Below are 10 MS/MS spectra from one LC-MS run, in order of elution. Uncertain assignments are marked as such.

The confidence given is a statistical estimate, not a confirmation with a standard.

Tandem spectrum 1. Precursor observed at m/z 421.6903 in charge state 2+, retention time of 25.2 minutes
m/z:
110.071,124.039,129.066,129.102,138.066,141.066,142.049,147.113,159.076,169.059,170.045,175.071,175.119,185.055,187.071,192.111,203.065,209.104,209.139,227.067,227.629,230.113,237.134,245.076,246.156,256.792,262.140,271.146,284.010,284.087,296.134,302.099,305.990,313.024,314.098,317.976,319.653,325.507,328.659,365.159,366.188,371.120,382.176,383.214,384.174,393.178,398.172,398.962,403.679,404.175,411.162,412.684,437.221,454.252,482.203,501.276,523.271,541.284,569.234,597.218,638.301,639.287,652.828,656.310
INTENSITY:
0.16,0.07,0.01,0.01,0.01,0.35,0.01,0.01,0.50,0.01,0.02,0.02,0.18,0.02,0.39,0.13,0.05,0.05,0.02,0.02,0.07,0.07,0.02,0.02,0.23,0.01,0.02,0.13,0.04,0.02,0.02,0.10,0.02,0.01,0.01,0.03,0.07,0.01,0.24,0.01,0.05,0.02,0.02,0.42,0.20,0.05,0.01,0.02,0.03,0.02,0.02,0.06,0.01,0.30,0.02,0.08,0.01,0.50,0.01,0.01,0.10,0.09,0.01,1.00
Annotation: 175.119 is y1 +R; 246.156 is y2 +A; 383.214 is y3 +H; 454.252 is y4 +A; 227.629 is y4++; 541.284 is y5 +S; 271.146 is y5++; 656.310 is y6 +D; 328.659 is y6++; 393.178 is y7++ +E; 187.071 is b2 +GE; 302.099 is b3 +D; 366.188 is y3-NH3; 437.221 is y4-NH3; 523.271 is y5-H2O; 262.140 is y5-H2O++; 638.301 is y6-H2O; 639.287 is y6-NH3; 319.653 is y6-H2O++; 384.174 is y7-H2O++; 169.059 is b2-H2O; 284.087 is b3-H2O; 371.120 is b4-H2O; 159.076 is a2; 412.684 is precursor-H2O++; 175.071 is internal DS-CO; 185.055 is internal DS-H2O; 203.065 is internal DS; 209.104 is internal AH; 227.067 is internal ED-H2O; 245.076 is internal ED; 296.134 is internal SAH; 411.162 is internal DSAH; 110.071 is H immonium
Proposed peptides:
1. GEDSAHAR, very high, 99%
Error: -2.1 ppm; Taxon: Homo sapiens; Stretches of unproven order: none

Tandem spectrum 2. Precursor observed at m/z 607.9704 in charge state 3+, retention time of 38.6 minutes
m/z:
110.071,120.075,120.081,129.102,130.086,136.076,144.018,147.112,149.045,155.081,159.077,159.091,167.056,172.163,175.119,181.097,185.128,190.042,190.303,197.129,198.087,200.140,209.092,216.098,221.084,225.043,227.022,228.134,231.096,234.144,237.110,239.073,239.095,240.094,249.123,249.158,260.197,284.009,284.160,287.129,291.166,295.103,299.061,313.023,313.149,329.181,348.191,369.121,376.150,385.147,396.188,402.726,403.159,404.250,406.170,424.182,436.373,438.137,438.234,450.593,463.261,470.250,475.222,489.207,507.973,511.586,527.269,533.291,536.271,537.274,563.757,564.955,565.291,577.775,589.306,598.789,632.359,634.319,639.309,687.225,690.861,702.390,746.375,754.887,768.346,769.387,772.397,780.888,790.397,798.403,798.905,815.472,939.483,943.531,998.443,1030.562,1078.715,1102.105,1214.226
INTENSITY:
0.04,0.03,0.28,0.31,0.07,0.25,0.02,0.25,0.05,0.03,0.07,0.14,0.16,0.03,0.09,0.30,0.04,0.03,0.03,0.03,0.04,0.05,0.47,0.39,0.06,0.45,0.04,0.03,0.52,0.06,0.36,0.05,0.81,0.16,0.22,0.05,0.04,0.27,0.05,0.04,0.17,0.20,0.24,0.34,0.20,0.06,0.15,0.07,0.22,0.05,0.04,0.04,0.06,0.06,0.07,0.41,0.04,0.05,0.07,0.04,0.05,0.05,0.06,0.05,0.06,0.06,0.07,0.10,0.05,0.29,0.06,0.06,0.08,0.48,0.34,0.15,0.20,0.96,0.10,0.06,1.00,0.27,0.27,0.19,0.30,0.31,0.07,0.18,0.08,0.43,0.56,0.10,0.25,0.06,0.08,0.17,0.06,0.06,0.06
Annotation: 147.112 is y1 +K; 234.144 is y2 +S; 291.166 is y3 +G; 438.234 is y4 +F; 639.309 is y6 +SN; 768.346 is y7 +E; 998.443 is y9 +TE; 577.775 is y10++ +R; 634.319 is y11++ +L; 798.403 is y15++; 564.955 is y16+++ +P; 463.261 is b9++; 129.102 is y1-H2O; 130.086 is y1-NH3; 209.092 is b2-H2O; 329.181 is internal AGLS; 406.170 is internal SNFG; 120.081 is F immonium; 565.291 is y16+++ 13C; 798.905 is y15++ 13C
Proposed peptides:
1. EPAGLSLRTEESNFGSK, low, 60%
2. EPAGSLLRTEESNFGSK, low, 40%
These differ by one swap of neighbours.

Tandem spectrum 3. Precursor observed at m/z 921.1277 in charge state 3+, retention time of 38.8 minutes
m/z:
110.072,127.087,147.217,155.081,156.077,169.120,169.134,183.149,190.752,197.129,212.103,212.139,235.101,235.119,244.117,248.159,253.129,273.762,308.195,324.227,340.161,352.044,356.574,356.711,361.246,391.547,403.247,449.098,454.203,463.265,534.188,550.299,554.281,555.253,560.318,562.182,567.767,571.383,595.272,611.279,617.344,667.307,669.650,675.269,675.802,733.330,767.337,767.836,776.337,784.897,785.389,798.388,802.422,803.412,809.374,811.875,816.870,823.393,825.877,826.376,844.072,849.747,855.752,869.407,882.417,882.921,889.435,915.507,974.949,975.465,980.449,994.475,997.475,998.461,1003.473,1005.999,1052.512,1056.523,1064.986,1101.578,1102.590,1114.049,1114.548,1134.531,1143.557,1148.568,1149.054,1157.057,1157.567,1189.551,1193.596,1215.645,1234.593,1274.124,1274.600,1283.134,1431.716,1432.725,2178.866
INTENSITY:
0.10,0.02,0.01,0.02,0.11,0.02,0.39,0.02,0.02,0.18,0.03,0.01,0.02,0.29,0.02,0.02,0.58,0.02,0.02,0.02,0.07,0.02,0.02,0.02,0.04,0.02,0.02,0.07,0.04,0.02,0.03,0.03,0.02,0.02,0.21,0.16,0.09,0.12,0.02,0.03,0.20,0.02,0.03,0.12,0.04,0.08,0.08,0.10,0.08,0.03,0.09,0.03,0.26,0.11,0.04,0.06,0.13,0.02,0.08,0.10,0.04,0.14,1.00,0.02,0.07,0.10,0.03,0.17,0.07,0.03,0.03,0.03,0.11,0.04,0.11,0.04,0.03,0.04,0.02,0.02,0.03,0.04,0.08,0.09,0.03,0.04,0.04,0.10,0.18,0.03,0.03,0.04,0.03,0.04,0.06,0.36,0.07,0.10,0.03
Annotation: 156.077 is y1 +H; 253.129 is y2 +P; 463.265 is y4 +PL; 560.318 is y5 +P; 617.344 is y6 +G; 802.422 is y8 +GQ; 915.507 is y9 +I; 1215.645 is y12 +NSV; 1431.716 is y14 +SE; 784.897 is y15++ +H; 1005.999 is y20++; 1056.523 is y21++ +T; 1234.593 is y25++; 1283.134 is y26++ +P; 855.752 is y26+++; 197.129 is b2 +PV; 1193.596 is b13; 235.119 is y2-H2O; 785.389 is y8-NH3; 997.475 is y20-NH3++; 1274.124 is y26-H2O++; 1274.600 is y26-NH3++; 169.134 is a2; 212.103 is internal PGG; 308.195 is internal PPL; 340.161 is internal PGGQ; 454.203 is internal PGGQN; 555.253 is internal PGGQNT; 110.072 is H immonium; 1432.725 is y14 13C
Proposed peptides:
1. PVPGGQNTGGSQLHSENSVIGQGPPLPH, very high, 98%
Error: +1.2 ppm; Taxon: Homo sapiens; Stretches of unproven order: P1-V2, G4-N7, G9-L13, S15-E16, N17-V19, G21-Q22, P25-L26

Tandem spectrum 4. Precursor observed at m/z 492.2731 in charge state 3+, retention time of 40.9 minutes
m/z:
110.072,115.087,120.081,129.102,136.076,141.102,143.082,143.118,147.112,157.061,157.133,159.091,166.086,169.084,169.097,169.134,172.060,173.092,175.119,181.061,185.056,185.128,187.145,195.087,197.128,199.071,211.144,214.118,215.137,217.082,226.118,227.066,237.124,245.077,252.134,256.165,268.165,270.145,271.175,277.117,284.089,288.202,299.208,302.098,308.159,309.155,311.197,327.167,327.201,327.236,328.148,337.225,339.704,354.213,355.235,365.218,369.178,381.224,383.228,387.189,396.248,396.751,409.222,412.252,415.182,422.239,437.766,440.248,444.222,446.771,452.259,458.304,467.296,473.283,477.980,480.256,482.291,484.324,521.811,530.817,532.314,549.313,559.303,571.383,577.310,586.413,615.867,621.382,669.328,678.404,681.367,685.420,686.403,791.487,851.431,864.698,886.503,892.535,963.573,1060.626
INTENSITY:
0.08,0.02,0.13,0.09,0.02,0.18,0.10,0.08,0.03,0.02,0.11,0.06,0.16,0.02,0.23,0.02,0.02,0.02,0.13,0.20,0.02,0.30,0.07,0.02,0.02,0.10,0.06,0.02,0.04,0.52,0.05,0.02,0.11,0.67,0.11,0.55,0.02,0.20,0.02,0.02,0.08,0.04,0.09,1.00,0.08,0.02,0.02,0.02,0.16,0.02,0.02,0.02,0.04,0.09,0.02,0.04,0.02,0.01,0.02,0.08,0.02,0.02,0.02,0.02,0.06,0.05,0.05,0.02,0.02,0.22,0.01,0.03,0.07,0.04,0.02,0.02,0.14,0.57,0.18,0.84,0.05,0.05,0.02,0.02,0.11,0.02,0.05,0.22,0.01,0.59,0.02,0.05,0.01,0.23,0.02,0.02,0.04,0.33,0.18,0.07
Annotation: 175.119 is y1 +R; 288.202 is y2 +L; 484.324 is y4 +PV; 621.382 is y5 +H; 311.197 is y5++; 678.404 is y6 +G; 339.704 is y6++; 791.487 is y7 +L; 396.248 is y7++; 892.535 is y8 +T; 446.771 is y8++; 963.573 is y9 +A; 482.291 is y9++; 1060.626 is y10 +P; 530.817 is y10++; 615.867 is y12++ +GL; 245.077 is b2 +DE; 302.098 is b3 +G; 415.182 is b4 +L; 271.175 is y2-NH3; 467.296 is y4-NH3; 437.766 is y8-H2O++; 473.283 is y9-H2O++; 521.811 is y10-H2O++; 227.066 is b2-H2O; 284.089 is b3-H2O; 217.082 is a2; 387.189 is a4; 141.102 is internal PA-CO; 169.097 is internal PA; 169.134 is internal PV-CO; 173.092 is internal AT; 187.145 is internal TL-CO; 195.087 is internal GH; 197.128 is internal PV; 211.144 is internal LP; 215.137 is internal TL; 252.134 is internal PAT-H2O; 268.165 is internal GLP; 270.145 is internal PAT; 383.228 is internal LPAT; 409.222 is internal TLGH; 440.248 is internal PATLG; 577.310 is internal PATLGH; 110.072 is H immonium
Proposed peptides:
1. DEGLPATLGHPVLR, very high, 99%
Error: +2.4 ppm; Taxon: Homo sapiens; Stretches of unproven order: D1-E2, P11-V12

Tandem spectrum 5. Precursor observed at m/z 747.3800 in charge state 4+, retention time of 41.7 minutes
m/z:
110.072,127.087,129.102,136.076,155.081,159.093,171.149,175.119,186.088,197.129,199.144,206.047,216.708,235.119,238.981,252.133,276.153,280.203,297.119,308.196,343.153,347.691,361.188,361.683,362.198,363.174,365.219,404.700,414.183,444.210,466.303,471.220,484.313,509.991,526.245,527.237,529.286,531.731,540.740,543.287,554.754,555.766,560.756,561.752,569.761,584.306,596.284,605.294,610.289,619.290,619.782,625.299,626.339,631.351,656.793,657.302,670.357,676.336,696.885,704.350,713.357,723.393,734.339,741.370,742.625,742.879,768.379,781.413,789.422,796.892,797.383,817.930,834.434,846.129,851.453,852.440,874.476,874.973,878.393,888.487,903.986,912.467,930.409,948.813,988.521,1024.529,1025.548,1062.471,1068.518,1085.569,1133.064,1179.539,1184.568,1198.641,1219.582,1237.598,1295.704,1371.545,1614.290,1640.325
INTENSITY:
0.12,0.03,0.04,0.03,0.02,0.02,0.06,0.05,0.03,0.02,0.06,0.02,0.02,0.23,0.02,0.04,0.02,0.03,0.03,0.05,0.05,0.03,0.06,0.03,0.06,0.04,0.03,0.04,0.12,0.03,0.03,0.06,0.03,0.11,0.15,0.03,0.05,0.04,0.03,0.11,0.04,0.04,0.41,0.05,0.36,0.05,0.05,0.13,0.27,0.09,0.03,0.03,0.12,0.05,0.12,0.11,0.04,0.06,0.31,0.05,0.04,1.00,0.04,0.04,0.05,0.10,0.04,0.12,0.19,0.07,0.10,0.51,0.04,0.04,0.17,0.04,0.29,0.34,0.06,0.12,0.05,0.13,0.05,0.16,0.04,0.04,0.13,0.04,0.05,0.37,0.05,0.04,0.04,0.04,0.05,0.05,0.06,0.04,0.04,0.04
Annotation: 175.119 is y1 +R; 529.286 is y4 +PAW; 626.339 is y5 +P; 723.393 is y6 +P; 362.198 is y6++; 851.453 is y7 +Q; 988.521 is y8 +H; 1085.569 is y9 +P; 543.287 is y9++; 1198.641 is y10 +L; 1295.704 is y11 +P; 696.885 is y12++ +P; 789.422 is y14++ +QG; 817.930 is y15++ +G; 874.476 is y16++ +I; 1024.529 is y19++ +NSV; 527.237 is b10++; 1068.518 is b21++; 852.440 is b25+++; 834.434 is y7-NH3; 561.752 is b11-H2O++; 742.879 is precursor-H2O++++; 127.087 is internal GP-CO; 155.081 is internal GP; 186.088 is internal GQ; 235.119 is internal PH; 252.133 is internal GPP; 308.196 is internal PPL; 365.219 is internal GPPL; 110.072 is H immonium; 159.093 is W immonium; 874.973 is y16++ 13C
Proposed peptides:
1. [+42.0106]-TGGSQLHSENSVIGQGPPLPHQPPPAWR, very high, 99%
Error: +2.1 ppm; Taxon: Homo sapiens; Stretches of unproven order: T1-E9, S11-V12, Q15-G16, A26-W27

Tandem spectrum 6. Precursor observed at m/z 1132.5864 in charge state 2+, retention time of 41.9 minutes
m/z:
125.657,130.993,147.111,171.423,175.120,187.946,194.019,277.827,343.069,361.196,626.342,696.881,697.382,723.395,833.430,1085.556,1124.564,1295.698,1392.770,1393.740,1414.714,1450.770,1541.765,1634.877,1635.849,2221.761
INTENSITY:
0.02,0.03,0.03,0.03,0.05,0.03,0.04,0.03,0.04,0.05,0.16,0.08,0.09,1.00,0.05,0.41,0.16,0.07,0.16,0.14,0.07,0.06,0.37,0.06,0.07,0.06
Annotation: 175.120 is y1 +R; 361.196 is y2 +W; 626.342 is y5 +PPA; 723.395 is y6 +P; 1085.556 is y9 +PHQ; 1295.698 is y11 +PL; 1392.770 is y12 +P; 696.881 is y12++; 1634.877 is y15 +GQG; 1541.765 is b15; 697.382 is y12++ 13C
Proposed peptides:
1. SENSVIGQGPPLPHQPPPAWR, high, 90%
Error: +3.7 ppm; Taxon: Homo sapiens; Stretches of unproven order: S1-I6, G7-G9, P11-L12, P13-Q15, P17-A19

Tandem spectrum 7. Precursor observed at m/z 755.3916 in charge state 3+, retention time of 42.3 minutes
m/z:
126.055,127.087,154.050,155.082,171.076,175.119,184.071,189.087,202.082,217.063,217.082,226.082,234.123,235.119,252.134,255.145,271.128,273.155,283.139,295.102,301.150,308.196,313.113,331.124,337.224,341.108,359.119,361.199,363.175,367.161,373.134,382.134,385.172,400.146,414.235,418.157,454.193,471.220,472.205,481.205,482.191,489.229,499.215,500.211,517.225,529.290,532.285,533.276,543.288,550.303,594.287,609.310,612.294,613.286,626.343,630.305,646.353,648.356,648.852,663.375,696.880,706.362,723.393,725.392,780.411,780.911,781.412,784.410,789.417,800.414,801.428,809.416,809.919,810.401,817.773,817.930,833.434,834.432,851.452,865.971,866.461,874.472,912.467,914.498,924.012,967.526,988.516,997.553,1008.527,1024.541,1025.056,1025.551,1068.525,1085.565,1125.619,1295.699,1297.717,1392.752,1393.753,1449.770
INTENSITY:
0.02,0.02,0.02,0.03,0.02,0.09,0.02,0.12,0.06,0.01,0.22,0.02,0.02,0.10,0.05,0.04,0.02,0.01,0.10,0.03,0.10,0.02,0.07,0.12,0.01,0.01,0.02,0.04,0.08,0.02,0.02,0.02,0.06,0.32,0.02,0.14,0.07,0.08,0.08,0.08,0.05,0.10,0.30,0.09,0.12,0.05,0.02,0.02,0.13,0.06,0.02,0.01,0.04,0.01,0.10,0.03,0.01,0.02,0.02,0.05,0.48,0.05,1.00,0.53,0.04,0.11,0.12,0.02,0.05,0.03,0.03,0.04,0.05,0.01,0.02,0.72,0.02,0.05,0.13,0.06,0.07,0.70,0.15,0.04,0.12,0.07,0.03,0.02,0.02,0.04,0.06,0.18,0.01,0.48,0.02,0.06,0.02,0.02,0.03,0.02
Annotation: 175.119 is y1 +R; 361.199 is y2 +W; 529.290 is y4 +PA; 626.343 is y5 +P; 723.393 is y6 +P; 851.452 is y7 +Q; 988.516 is y8 +H; 1085.565 is y9 +P; 543.288 is y9++; 1295.699 is y11 +PL; 648.356 is y11++; 1392.752 is y12 +P; 696.880 is y12++; 1449.770 is y13 +G; 725.392 is y13++; 789.417 is y14++ +Q; 817.930 is y15++ +G; 874.472 is y16++ +I; 924.012 is y17++ +V; 967.526 is y18++ +S; 1024.541 is y19++ +N; 217.082 is b2 +SE; 331.124 is b3 +N; 418.157 is b4 +S; 517.225 is b5 +V; 630.305 is b6 +I; 609.310 is y5-NH3; 706.362 is y6-NH3; 834.432 is y7-NH3; 780.911 is y14-NH3++; 809.416 is y15-NH3++; 313.113 is b3-H2O; 400.146 is b4-H2O; 499.215 is b5-H2O; 612.294 is b6-H2O; 613.286 is b6-NH3; 189.087 is a2; 489.229 is a5; 127.087 is internal GP-CO; 155.082 is internal GP; 184.071 is internal NS-H2O; 202.082 is internal NS; 235.119 is internal PH; 252.134 is internal GPP; 283.139 is internal QGP; 301.150 is internal NSV; 308.196 is internal PPL; 363.175 is internal PHQ; 414.235 is internal NSVI; 648.852 is y11++ 13C; 781.412 is y14-NH3++ 13C; 809.919 is y15-NH3++ 13C; 1393.753 is y12 13C
Proposed peptides:
1. SENSVIGQGPPLPHQPPPAWR, very high, 99%
Error: +1.4 ppm; Taxon: Homo sapiens; Stretches of unproven order: S1-E2, P11-L12, P18-A19

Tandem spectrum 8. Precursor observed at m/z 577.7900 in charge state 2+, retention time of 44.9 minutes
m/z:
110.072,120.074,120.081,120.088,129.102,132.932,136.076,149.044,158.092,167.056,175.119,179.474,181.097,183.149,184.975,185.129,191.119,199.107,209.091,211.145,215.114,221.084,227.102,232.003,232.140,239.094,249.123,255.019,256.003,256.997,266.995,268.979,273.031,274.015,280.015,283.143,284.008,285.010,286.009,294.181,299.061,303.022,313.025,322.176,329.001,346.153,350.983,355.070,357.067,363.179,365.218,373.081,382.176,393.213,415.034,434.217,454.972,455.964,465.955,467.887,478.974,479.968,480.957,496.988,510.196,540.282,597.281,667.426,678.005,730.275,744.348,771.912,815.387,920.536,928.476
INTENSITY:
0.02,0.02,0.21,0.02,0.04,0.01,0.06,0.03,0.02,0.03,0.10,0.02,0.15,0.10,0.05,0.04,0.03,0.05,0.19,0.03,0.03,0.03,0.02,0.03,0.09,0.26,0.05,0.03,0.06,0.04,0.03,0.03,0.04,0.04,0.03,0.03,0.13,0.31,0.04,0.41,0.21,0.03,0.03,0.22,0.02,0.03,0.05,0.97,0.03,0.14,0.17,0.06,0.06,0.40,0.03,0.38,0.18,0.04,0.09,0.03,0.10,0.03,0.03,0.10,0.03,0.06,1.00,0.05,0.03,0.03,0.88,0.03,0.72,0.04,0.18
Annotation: 175.119 is y1 +R; 232.140 is y2 +G; 363.179 is y3 +M; 434.217 is y4 +A; 597.281 is y5 +Y; 744.348 is y6 +F; 815.387 is y7 +A; 928.476 is y8 +I; 227.102 is b2 +EP; 158.092 is y1-NH3; 215.114 is y2-NH3; 346.153 is y3-NH3; 209.091 is b2-H2O; 322.176 is b3-H2O; 393.213 is b4-H2O; 540.282 is b5-H2O; 199.107 is a2; 183.149 is internal PI-CO; 185.129 is internal IA; 211.145 is internal PI; 382.176 is internal AFY; 120.081 is F immonium; 136.076 is Y immonium
Proposed peptides:
1. EPIAFYAMGR, very high, 99%
Error: +5.6 ppm; Taxon: Homo sapiens; Stretches of unproven order: E1-P2

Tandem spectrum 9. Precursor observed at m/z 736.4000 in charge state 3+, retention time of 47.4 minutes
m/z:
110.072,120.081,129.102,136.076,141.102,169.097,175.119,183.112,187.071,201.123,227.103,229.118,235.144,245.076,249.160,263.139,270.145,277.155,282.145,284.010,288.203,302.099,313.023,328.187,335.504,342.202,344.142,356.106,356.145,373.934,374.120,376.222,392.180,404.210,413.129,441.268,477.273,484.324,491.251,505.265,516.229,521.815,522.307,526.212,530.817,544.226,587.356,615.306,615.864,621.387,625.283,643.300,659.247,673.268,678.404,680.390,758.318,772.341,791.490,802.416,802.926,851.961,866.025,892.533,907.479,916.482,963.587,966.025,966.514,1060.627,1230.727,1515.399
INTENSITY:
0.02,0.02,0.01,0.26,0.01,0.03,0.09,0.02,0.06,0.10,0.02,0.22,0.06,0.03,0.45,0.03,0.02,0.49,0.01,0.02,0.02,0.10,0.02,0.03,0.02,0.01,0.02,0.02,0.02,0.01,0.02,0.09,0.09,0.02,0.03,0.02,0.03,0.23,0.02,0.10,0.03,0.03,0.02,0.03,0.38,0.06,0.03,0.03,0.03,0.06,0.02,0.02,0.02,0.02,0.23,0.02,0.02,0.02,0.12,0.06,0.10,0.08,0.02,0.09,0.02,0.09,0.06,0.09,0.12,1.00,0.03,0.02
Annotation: 175.119 is y1 +R; 288.203 is y2 +L; 484.324 is y4 +PV; 621.387 is y5 +H; 678.404 is y6 +G; 791.490 is y7 +L; 892.533 is y8 +T; 1060.627 is y10 +PA; 530.817 is y10++; 587.356 is y11++ +L; 1230.727 is y12 +G; 615.864 is y12++; 680.390 is y13++ +E; 802.416 is y15++ +ED; 851.961 is y16++ +V; 916.482 is y17++ +E; 966.025 is y18++ +V; 277.155 is b2 +IY; 376.222 is b3 +V; 505.265 is b4 +E; 521.815 is y10-H2O++; 522.307 is y10-NH3++; 907.479 is y17-H2O++; 249.160 is a2; 477.273 is a4; 141.102 is internal PA-CO; 169.097 is internal PA; 187.071 is internal EG; 201.123 is internal VE-CO; 229.118 is internal VE; 235.144 is internal YV-CO; 245.076 is internal ED; 263.139 is internal YV; 270.145 is internal PAT; 302.099 is internal DEG; 328.187 is internal VEV; 356.106 is internal EDE-H2O; 374.120 is internal EDE; 392.180 is internal YVE; 491.251 is internal YVEV; 110.072 is H immonium; 136.076 is Y immonium
Proposed peptides:
1. IYVEVEDEGLPATLGHPVLR, high, 90%
Error: +6.7 ppm; Taxon: Homo sapiens; Stretches of unproven order: I1-Y2, E6-D7, P11-A12, P17-V18

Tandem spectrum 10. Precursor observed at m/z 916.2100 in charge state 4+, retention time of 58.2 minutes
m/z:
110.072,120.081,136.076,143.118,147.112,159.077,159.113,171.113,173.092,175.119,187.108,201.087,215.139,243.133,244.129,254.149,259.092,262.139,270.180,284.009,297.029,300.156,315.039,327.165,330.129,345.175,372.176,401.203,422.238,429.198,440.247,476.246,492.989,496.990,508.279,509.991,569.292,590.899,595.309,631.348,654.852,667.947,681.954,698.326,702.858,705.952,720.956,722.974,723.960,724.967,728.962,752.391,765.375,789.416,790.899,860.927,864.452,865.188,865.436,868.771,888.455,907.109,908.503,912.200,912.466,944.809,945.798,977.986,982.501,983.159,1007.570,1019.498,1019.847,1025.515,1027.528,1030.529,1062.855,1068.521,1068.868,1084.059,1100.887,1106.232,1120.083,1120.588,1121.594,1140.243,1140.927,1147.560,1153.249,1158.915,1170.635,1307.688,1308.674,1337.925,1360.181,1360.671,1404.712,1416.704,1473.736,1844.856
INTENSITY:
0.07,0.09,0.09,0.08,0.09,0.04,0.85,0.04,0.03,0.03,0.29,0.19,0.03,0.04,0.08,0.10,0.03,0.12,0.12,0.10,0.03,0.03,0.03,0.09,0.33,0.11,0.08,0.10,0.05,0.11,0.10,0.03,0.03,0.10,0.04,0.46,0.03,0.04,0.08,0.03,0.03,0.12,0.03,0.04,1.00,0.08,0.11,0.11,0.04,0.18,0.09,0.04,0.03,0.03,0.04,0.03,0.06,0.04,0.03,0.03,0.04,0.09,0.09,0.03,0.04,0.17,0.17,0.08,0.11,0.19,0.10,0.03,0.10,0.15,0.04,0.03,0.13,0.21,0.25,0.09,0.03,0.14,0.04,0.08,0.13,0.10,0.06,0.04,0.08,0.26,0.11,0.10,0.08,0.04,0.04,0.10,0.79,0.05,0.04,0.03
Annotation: 147.112 is y1 +K; 262.139 is y2 +D; 508.279 is y4 +FV; 595.309 is y5 +S; 908.503 is y8 +SIL; 1007.570 is y9 +V; 1170.635 is y10 +Y; 1307.688 is y11 +H; 790.899 is y14++ +GSE; 977.986 is y18++; 1027.528 is y19++ +V; 1084.059 is y20++ +I; 1360.671 is y25++; 1473.736 is y27++ +II; 1068.868 is y29+++ +EE; 1140.243 is y31+++ +TL; 187.108 is b2 +SV; 244.129 is b3 +G; 345.175 is b4 +T; 327.165 is b4-H2O; 440.247 is b5-H2O; 569.292 is b6-H2O; 698.326 is b7-H2O; 159.113 is a2; 372.176 is internal LEE; 401.203 is internal GTLE; 110.072 is H immonium; 120.081 is F immonium; 136.076 is Y immonium
Proposed peptides:
1. SVGTLEEIIDDN[+0.9840]HAIVSTSVGSEHYVSILSFVDK, moderate, 75%
2. SVGTLEEIIDDNHAIVSTSVGSEHYVSILSFVDK via the M+1 peak, very low, 25%
The extra dalton could be deamidation or an isotope peak.
Taxon: Homo sapiens

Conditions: The sample analysed here came from Homo sapiens. For these spectra the fragmentation method was HCD.